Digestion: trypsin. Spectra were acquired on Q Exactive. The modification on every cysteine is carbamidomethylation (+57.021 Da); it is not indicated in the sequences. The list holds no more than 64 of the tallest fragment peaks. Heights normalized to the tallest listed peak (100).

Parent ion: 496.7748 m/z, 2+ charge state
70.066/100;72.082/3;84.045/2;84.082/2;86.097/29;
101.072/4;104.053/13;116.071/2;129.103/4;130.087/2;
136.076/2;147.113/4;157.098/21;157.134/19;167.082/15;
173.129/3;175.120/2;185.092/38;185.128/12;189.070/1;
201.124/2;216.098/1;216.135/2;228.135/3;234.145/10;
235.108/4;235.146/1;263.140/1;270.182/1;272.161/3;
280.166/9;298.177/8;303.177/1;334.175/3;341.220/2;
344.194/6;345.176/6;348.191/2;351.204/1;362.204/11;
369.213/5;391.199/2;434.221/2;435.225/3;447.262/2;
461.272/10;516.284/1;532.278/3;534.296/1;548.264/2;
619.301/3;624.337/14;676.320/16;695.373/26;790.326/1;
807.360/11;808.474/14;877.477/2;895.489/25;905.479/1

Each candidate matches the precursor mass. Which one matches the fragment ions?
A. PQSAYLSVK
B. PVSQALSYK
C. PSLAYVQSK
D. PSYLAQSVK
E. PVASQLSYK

C, that is, PSLAYVQSK. Compare the matched b and y ions: 2 for A, 2 for B, 12 for C, 6 for D and 2 for E.

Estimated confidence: very strong
Explained peaks: 70.07: Imm-P | 72.08: Imm-V | 84.05: Imm-Q-NH3 | 84.08: Imm-K-NH3 | 86.10: Imm-L/I | 101.07: Imm-Q | 129.10: y1-H2O | 130.09: y1-NH3 | 136.08: Imm-Y | 147.11: y1 | 157.10: a2 | 157.13: LA-CO internal | 167.08: b2-H2O | 173.13: SL-CO internal | 185.09: b2 | 185.13: LA internal | 201.12: SL internal | 216.10: QS internal | 216.14: y2-H2O | 228.14: VQ internal | 234.15: y2 | 235.11: AY internal | 235.15: YV-CO internal | 263.14: YV internal | 270.18: a3 | 272.16: SLA internal | 280.17: b3-H2O | 298.18: b3 | 334.18: AYV internal | 341.22: a4 | 344.19: y3-H2O | 345.18: y3-NH3 | 348.19: y6 2+ | 351.20: b4-H2O | 362.20: y3 | 369.21: b4 | 391.20: YVQ internal | 435.23: SLAY internal | 447.26: LAYV internal | 461.27: y4 | 532.28: b5 | 624.34: y5 | 695.37: y6 | 877.48: y8-H2O | 895.49: y8